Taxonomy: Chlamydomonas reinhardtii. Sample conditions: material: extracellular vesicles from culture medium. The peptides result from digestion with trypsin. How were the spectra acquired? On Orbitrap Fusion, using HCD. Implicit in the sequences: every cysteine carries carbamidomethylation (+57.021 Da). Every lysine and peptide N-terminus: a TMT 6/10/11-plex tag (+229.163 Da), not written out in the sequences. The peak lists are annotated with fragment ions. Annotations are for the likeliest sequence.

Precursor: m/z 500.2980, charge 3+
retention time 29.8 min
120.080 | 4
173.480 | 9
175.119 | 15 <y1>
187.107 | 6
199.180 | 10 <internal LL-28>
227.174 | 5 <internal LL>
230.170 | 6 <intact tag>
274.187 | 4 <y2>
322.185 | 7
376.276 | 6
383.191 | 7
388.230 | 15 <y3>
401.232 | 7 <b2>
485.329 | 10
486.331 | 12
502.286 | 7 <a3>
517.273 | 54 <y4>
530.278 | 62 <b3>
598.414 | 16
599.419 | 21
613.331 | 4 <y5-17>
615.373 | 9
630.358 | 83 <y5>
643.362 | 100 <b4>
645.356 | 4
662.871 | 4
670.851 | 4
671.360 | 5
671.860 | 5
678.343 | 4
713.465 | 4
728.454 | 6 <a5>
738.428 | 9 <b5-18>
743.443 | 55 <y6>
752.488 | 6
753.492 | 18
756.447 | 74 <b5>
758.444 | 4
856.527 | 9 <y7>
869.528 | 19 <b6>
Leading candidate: NGELLLLENVR
Certainty: 99%
Formula: C63[13C]4H116N17[15N]O20
Theoretical neutral mass: 1497.8718 Da
Share of listed intensity explained: 77%
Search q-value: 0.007
Protein: Phosphoglycerate kinase (CHLRE_11g467770v5, A8JC04)
Protein positions: 173-183
Neutral mass: 1497.872 Da
Order not fixed by the main ion series: N1-G2